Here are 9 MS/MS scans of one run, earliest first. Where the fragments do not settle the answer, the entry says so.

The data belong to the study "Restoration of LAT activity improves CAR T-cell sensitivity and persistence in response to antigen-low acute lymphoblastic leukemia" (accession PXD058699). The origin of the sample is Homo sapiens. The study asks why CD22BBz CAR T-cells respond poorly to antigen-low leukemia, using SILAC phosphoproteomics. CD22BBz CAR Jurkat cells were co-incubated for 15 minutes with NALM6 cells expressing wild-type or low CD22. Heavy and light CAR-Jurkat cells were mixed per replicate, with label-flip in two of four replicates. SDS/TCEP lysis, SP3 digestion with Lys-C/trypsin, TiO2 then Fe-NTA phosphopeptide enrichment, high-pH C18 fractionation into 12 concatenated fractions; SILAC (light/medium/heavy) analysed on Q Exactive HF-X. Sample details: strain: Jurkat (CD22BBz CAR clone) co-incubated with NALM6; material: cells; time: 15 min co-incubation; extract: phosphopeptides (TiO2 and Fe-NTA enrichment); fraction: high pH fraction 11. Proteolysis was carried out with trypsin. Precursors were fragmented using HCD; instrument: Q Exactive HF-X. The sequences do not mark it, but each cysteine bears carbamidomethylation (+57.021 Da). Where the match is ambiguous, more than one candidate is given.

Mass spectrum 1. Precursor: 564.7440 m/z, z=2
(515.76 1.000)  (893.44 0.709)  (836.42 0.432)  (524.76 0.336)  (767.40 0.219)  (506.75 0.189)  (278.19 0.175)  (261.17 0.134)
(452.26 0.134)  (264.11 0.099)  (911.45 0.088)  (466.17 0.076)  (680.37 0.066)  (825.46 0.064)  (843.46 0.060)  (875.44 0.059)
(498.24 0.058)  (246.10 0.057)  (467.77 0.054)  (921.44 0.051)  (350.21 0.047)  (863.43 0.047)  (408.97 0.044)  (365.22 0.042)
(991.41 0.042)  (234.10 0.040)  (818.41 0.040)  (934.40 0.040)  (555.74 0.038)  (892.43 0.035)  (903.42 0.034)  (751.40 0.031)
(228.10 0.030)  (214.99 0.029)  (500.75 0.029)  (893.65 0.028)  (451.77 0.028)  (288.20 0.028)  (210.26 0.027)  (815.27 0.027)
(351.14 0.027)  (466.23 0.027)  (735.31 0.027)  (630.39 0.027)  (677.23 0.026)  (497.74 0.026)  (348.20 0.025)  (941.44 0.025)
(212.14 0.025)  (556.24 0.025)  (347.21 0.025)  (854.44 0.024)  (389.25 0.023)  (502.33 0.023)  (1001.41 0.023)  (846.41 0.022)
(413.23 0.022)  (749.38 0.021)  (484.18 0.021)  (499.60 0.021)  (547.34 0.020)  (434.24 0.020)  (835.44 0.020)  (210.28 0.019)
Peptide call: HGS[+79.9663]SDISSPR[+6.0201]
Match probability: 90%
Runners-up: HGSS[+79.9663]DISSPR[+6.0201] [5%]
Modifications: phosphorylation on S3 and a heavy SILAC label on R10 | Protein match: BUD13 homolog (BUD13, Q9BRD0) | Organism: Homo sapiens
Annotation under the best match:
| m/z | ion |
|---|---|
| 261.17 | y2-NH3 |
| 264.11 | b3-H3PO4 |
| 278.19 | y2 |
| 347.21 | y3-H2O |
| 348.20 | y3-NH3 |
| 351.14 | b4-H3PO4 |
| 365.22 | y3 |
| 452.26 | y4 |
| 466.17 | b5-H3PO4 |
| 515.76 | p-H3PO4 2+ |
| 547.34 | y5-H2O |
| 555.74 | p-H2O 2+ |
| 556.24 | p-NH3 2+ |
| 677.23 | b6 |
| 680.37 | y6 |
| 749.38 | y7-H2O |
| 767.40 | y7 |
| 836.42 | y8-H3PO4 |
| 893.44 | y9-H3PO4 |
| 934.40 | y8 |
| 991.41 | y9 |

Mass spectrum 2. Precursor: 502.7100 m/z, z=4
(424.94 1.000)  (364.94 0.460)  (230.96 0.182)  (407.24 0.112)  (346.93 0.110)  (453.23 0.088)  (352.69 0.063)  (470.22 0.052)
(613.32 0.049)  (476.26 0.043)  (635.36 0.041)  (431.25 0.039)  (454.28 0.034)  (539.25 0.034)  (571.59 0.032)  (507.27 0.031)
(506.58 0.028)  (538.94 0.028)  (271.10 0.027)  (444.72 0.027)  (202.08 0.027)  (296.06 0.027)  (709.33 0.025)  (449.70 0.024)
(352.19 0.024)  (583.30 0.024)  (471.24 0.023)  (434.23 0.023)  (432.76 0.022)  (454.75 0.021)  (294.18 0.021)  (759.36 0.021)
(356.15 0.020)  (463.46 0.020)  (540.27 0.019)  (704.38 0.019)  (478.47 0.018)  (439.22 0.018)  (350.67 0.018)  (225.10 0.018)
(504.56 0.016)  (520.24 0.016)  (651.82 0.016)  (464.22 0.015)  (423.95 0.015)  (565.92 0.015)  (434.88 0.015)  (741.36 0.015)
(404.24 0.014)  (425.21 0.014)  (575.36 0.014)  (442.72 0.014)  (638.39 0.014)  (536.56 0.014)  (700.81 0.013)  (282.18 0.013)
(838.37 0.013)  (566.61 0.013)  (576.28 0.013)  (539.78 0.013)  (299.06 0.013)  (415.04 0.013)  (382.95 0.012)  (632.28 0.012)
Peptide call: NT[+79.9663]PSQHSHSIQHS[+79.9663]PER[+6.0201]
Match probability: 85%
Runners-up: NTPS[+79.9663]QHSHSIQHS[+79.9663]PER[+6.0201] [5%]
Modifications: phosphorylation on T2, phosphorylation on S13 and a heavy SILAC label on R16 | Protein match: Bcl-2-associated transcription factor 1 (BCLAF1, Q9NYF8) | Organism: Homo sapiens
Annotation under the best match:
| m/z | ion |
|---|---|
| 296.06 | b2 |
| 356.15 | y5 2+ |
| 407.24 | y3 |
| 476.26 | y4-H3PO4 |
| 520.24 | y8 2+ |
| 539.78 | y9-H3PO4 2+ |
| 571.59 | y14 3+ |
| 583.30 | y10-H3PO4 2+ |
| 613.32 | y5-H3PO4 |
| 632.28 | y10 2+ |
| 651.82 | y11-H3PO4 2+ |
| 700.81 | y11 2+ |

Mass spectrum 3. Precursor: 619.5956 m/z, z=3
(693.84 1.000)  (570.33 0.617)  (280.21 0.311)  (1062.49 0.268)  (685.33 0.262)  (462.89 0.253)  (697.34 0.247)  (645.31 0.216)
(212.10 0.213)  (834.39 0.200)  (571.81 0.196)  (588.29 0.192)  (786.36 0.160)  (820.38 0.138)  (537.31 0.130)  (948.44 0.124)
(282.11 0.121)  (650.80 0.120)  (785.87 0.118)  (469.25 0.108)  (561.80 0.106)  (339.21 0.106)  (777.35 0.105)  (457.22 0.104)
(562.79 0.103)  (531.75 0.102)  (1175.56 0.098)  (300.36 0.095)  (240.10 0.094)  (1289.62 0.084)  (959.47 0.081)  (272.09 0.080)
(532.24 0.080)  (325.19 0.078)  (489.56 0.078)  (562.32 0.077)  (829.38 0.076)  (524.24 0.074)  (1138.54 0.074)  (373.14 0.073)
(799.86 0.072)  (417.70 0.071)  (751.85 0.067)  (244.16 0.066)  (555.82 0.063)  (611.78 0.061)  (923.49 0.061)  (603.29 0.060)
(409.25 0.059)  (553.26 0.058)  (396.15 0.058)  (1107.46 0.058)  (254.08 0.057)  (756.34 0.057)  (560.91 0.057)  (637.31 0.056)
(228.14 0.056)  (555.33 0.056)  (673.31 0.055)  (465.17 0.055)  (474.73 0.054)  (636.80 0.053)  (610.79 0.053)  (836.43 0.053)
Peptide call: TSS[+79.9663]DPNLNNHCQEVR[+6.0201]
Match probability: 75%
Runners-up: TS[+79.9663]SDPNLNNHCQEVR[+6.0201] [20%]
Protein match: Phosphatidylinositol-3,5-bisphosphate 3-phosphatase MTMR4 (MTMR4, Q9NYA4) | Organism: Homo sapiens
Annotation under the best match:
| m/z | ion |
|---|---|
| 212.10 | PN internal |
| 228.14 | NL internal |
| 280.21 | y2 |
| 325.19 | PNL internal |
| 373.14 | b4-H3PO4 |
| 409.25 | y3 |
| 417.70 | y6 2+ |
| 474.73 | y7 2+ |
| 531.75 | y8 2+ |
| 537.31 | y4 |
| 588.29 | y9 2+ |
| 636.80 | y10-NH3 2+ |
| 637.31 | y10-NH3 2+ isotope |
| 645.31 | y10 2+ |
| 685.33 | y11-NH3 2+ |
| 693.84 | y11 2+ |
| 697.34 | y5 |
| 785.87 | y13-H3PO4 2+ |
| 829.38 | y14-H3PO4 2+ |
| 834.39 | y6 |
| 948.44 | y7 |
| 1062.49 | y8 |
| 1175.56 | y9 |
| 1289.62 | y10 |

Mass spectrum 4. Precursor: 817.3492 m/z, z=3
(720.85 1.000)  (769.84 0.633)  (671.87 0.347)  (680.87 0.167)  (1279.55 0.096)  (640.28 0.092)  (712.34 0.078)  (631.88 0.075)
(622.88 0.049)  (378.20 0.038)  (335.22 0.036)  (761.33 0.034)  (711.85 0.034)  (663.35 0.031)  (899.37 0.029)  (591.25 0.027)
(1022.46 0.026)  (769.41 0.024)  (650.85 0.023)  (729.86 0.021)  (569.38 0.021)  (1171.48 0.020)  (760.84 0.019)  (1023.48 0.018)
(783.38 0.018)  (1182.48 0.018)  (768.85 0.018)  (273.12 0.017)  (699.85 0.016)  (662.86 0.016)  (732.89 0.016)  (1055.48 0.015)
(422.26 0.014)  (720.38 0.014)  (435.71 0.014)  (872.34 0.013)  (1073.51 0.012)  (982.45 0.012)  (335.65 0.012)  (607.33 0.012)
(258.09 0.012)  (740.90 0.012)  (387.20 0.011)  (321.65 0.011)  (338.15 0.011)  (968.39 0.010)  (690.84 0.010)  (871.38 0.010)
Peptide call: HEAPSS[+79.9663]PISGQPCGDDQNASPSK[+4.0251]
Match probability: 65%
Runners-up: HEAPS[+79.9663]SPISGQPCGDDQNASPSK[+4.0251] [20%]
Protein match: Nuclear receptor corepressor 1 (NCOR1, O75376) | Organism: Homo sapiens
Annotation under the best match:
| m/z | ion |
|---|---|
| 335.22 | y3 |
| 338.15 | b3 |
| 422.26 | y4 |
| 591.25 | b6-H3PO4 |
| 640.28 | y12 2+ |
| 899.37 | b8 |
| 968.39 | b9-H2O |
| 1022.46 | y10 |
| 1073.51 | b11-H3PO4 |
| 1171.48 | b11 |
| 1279.55 | y12 |

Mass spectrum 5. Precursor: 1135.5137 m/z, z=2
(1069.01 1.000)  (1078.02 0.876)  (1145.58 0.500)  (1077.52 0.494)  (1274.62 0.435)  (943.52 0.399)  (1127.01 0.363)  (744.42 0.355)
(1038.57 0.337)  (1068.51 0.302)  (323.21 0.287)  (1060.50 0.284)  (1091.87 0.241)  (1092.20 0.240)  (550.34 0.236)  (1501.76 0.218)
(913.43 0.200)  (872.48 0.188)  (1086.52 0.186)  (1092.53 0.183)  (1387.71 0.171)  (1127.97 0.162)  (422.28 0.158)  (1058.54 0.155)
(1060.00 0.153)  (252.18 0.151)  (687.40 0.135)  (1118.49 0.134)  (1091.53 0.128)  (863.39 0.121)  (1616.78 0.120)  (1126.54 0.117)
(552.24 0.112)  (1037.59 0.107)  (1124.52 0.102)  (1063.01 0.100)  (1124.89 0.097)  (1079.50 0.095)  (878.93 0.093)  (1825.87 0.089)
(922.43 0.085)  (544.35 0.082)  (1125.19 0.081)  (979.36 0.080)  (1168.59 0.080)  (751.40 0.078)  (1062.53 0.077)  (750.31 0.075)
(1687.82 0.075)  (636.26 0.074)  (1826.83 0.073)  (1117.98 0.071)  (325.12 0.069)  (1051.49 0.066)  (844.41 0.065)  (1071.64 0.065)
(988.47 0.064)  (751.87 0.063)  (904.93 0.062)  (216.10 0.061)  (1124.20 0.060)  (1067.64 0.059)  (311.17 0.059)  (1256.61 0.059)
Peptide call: QSLSS[+79.9663]ADNLESDAQGHQVAAR[+6.0201]
Match probability: 75%
Runners-up: QSLS[+79.9663]SADNLESDAQGHQVAAR[+6.0201] [20%]
Protein match: Brefeldin A-inhibited guanine nucleotide-exchange protein 2 (ARFGEF2, Q9Y6D5) | Organism: Homo sapiens
Annotation under the best match:
| m/z | ion |
|---|---|
| 216.10 | b2 |
| 252.18 | y2 |
| 311.17 | b3-H2O |
| 323.21 | y3 |
| 422.28 | y4 |
| 550.34 | y5 |
| 687.40 | y6 |
| 744.42 | y7 |
| 844.41 | y16 2+ |
| 872.48 | y8 |
| 878.93 | y17-H3PO4 2+ |
| 922.43 | y18-H3PO4 2+ |
| 943.52 | y9 |
| 1058.54 | y10 |
| 1086.52 | p-H3PO4 2+ |
| 1145.58 | y11 |
| 1256.61 | y12-H2O |
| 1274.62 | y12 |
| 1387.71 | y13 |
| 1501.76 | y14 |
| 1616.78 | y15 |
| 1687.82 | y16 |

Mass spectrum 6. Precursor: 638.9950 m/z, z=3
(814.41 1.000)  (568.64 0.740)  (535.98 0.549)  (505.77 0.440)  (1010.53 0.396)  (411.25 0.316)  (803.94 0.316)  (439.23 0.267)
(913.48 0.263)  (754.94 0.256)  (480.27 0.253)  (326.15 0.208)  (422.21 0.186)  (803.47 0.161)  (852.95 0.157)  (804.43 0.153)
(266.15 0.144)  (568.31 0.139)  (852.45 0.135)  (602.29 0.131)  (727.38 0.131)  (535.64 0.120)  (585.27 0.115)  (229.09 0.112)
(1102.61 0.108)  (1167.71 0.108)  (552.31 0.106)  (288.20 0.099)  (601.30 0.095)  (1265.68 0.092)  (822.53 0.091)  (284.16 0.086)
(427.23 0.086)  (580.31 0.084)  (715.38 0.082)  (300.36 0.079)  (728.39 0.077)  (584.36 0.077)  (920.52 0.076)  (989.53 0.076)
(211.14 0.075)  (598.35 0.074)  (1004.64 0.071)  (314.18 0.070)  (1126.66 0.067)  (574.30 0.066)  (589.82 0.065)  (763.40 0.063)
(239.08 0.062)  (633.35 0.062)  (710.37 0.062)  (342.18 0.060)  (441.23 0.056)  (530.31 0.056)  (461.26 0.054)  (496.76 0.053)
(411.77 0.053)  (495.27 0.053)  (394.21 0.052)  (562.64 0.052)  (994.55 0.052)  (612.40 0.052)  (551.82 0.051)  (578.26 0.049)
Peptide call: IPGGNIYIS[+79.9663]PLK[+4.0251]S[+79.9663]PYK[+4.0251]
Match probability: 99%
Runners-up: -
Modifications: phosphorylation on S9, a SILAC label on K12, phosphorylation on S13 and a SILAC label on K16 | Protein match: Retinoblastoma-associated protein (RB1, P06400) | Organism: Homo sapiens
Annotation:
| m/z | ion |
|---|---|
| 211.14 | b2 |
| 229.09 | GGN internal |
| 326.15 | PGGN internal |
| 342.18 | GGNI internal |
| 411.25 | y3 |
| 411.77 | y7-H3PO4 2+ |
| 422.21 | b5-NH3 |
| 439.23 | b5 |
| 480.27 | y4-H3PO4 |
| 495.27 | y8-H3PO4 2+ |
| 551.82 | y9-H3PO4 2+ |
| 552.31 | b6 |
| 578.26 | y4 |
| 602.29 | PGGNIY internal |
| 612.40 | y5-H3PO4 |
| 633.35 | y10-H3PO4 2+ |
| 710.37 | y5 |
| 715.38 | b7 |
| 803.94 | y14-H3PO4 2+ |
| 822.53 | y7-H3PO4 |
| 852.45 | y15-H3PO4 2+ |
| 852.95 | y15-H3PO4 2+ isotope |
| 920.52 | y7 |
| 989.53 | y8-H3PO4 |
| 994.55 | b10-H3PO4 |
| 1102.61 | y9-H3PO4 |
| 1265.68 | y10-H3PO4 |

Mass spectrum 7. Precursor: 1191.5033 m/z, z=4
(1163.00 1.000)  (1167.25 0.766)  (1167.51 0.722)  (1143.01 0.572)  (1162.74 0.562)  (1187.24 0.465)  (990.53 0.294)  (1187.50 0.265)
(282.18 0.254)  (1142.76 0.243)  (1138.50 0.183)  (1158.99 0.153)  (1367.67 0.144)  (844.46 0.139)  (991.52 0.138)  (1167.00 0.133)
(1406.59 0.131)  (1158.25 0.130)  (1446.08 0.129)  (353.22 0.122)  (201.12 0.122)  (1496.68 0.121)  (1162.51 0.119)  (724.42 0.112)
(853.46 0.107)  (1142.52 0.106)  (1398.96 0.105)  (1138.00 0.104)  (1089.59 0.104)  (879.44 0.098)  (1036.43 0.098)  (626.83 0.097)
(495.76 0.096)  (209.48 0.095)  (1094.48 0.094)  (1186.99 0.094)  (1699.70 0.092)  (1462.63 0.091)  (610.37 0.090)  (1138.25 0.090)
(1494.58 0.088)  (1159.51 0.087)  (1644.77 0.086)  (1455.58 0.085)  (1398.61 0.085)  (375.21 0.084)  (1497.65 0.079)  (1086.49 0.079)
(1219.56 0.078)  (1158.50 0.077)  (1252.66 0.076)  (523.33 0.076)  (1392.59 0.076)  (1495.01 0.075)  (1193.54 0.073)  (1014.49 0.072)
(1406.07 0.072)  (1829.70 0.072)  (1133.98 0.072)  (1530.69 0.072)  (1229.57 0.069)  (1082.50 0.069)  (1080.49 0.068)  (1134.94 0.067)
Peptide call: ER[+6.0201]T[+79.9663]PESEEENVEWETNR[+6.0201]DDS[+79.9663]DNGDINYDYVHELSLEMK[+4.0251]
Match probability: 35%
Runners-up: ER[+6.0201]T[+79.9663]PES[+79.9663]EEENVEWETNR[+6.0201]DDSDNGDINYDYVHELSLEMK[+4.0251] [30%]; ER[+6.0201]T[+79.9663]PESEEENVEWET[+79.9663]NR[+6.0201]DDSDNGDINYDYVHELSLEMK[+4.0251] [15%]; ER[+6.0201]TPES[+79.9663]EEENVEWETNR[+6.0201]DDS[+79.9663]DNGDINYDYVHELSLEMK[+4.0251] [5%]; none of these [15%]
Protein match: Zinc finger CCCH domain-containing protein 13 (ZC3H13, Q5T200) | Organism: Homo sapiens
Annotation under the best match:
| m/z | ion |
|---|---|
| 282.18 | y2 |
| 375.21 | b3-H3PO4 |
| 495.76 | y8 2+ |
| 626.83 | y10 2+ |
| 724.42 | y6 |
| 853.46 | y7 |
| 879.44 | y14 2+ |
| 990.53 | y8 |
| 1089.59 | y9 |
| 1159.51 | y28 3+ |
| 1167.00 | p-H3PO4 4+ |
| 1186.99 | p-H2O 4+ |
| 1187.24 | p-NH3 4+ |
| 1252.66 | y10 |
| 1367.67 | y11 |
| 1398.61 | y34 3+ |
| 1494.58 | b36 3+ |
| 1495.01 | b24-NH3 2+ |
| 1644.77 | y13 |

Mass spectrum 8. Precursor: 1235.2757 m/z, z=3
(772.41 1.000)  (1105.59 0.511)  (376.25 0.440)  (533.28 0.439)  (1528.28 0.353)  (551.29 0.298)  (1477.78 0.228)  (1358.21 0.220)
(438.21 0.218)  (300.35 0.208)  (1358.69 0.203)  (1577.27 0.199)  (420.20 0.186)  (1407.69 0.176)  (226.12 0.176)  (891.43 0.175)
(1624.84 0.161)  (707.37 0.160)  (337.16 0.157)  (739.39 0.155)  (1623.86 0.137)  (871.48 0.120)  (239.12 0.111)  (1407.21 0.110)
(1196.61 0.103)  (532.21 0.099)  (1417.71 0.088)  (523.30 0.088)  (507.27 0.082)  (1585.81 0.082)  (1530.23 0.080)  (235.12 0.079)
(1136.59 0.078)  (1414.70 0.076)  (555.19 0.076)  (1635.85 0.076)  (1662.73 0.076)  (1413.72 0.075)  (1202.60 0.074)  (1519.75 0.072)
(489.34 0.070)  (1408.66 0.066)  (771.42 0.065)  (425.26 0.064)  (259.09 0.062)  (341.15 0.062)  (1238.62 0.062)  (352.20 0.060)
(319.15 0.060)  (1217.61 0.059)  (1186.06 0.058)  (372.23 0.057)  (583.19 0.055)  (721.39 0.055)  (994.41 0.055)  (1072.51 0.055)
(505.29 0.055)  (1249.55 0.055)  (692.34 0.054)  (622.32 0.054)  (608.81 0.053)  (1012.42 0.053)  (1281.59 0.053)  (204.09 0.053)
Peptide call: AQHTLPQDPAIVQS[+79.9663]SLGSASASPFQPHVPYSPFR[+6.0201]
Match probability: 25%
Runners-up: AQHTLPQDPAIVQSS[+79.9663]LGSASASPFQPHVPYSPFR[+6.0201] [20%]; AQHTLPQDPAIVQSSLGS[+79.9663]ASASPFQPHVPYSPFR[+6.0201] [15%]; AQHTLPQDPAIVQSSLGSAS[+79.9663]ASPFQPHVPYSPFR[+6.0201] [15%]; none of these [25%]
Annotation under the best match:
| m/z | ion |
|---|---|
| 226.12 | PQ internal |
| 235.12 | PH internal |
| 239.12 | HT internal |
| 319.15 | b3-H2O |
| 337.16 | b3 |
| 341.15 | PQD internal |
| 352.20 | HTL internal |
| 420.20 | b4-H2O |
| 425.26 | y3 |
| 438.21 | b4 |
| 523.30 | a5 |
| 533.28 | b5-H2O |
| 551.29 | b5 |
| 608.81 | y10-NH3 2+ |
| 622.32 | PQDPAI internal |
| 739.39 | y12 2+ |
| 772.41 | y6 |
| 871.48 | y7 |
| 891.43 | b8 |
| 1105.59 | y9 |
| 1202.60 | p-H3PO4 3+ |
| 1217.61 | y23-H3PO4 2+ |
| 1358.21 | y26-H3PO4 2+ |
| 1358.69 | y25 2+ |
| 1407.21 | y26 2+ |
| 1408.66 | b27-NH3 2+ |
| 1417.71 | b28-H3PO4 2+ |
| 1477.78 | y12 |
| 1519.75 | y28-H2O 2+ |
| 1528.28 | y29-H3PO4 2+ |
| 1577.27 | y29 2+ |
| 1635.85 | y14 |

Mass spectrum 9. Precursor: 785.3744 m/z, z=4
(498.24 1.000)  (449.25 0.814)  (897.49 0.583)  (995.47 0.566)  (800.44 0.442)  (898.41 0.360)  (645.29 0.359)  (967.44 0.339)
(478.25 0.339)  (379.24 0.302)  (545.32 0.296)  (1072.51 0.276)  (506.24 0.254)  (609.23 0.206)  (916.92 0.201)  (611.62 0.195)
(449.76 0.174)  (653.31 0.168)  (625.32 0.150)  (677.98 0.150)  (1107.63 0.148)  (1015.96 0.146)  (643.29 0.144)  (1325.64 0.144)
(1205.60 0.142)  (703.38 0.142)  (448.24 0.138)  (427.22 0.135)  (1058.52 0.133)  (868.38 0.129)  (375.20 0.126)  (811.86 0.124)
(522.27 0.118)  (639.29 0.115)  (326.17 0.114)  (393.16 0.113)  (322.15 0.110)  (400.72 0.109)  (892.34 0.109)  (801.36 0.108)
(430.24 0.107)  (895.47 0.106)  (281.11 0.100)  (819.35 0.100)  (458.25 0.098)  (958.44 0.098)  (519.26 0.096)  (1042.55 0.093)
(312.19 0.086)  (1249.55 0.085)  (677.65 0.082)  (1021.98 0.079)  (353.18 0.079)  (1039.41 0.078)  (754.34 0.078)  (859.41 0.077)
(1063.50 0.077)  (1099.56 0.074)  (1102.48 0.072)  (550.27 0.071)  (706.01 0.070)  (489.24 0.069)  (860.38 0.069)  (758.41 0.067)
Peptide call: TPLDLFAHFGPEPGDHSDPLPPSAPS[+79.9663]PTR[+6.0201]
Match probability: 98%
Runners-up: -
Modifications: phosphorylation on S26 and a heavy SILAC label on R29 | Protein match: Zinc finger protein 687 (ZNF687, Q8N1G0) | Organism: Homo sapiens
Annotation:
| m/z | ion |
|---|---|
| 312.19 | b3 |
| 322.15 | y5 2+ |
| 326.17 | PLD internal |
| 353.18 | PPSA internal |
| 379.24 | y3 |
| 400.72 | y8-H3PO4 2+ |
| 427.22 | b4 |
| 448.24 | b8 2+ |
| 449.25 | y9-H3PO4 2+ |
| 489.24 | y9-H2O 2+ |
| 498.24 | y9 2+ |
| 545.32 | y5-H3PO4 |
| 550.27 | b10 2+ |
| 609.23 | PGDHSD internal |
| 643.29 | y5 |
| 645.29 | b18 3+ |
| 677.65 | b19 3+ |
| 677.98 | b19 3+ isotope |
| 703.38 | y7-H3PO4 |
| 758.41 | b7 |
| 800.44 | y8-H3PO4 |
| 801.36 | y7 |
| 895.47 | b8 |
| 897.49 | y9-H3PO4 |
| 898.41 | y8 |
| 958.44 | b18-H2O 2+ |
| 967.44 | b18 2+ |
| 995.47 | y9 |
| 1015.96 | b19 2+ |
| 1042.55 | b9 |
| 1063.50 | b20-H2O 2+ |
| 1072.51 | b20 2+ |
| 1099.56 | b10 |
| 1107.63 | y11-H3PO4 |
| 1205.60 | y11 |
| 1325.64 | b12 |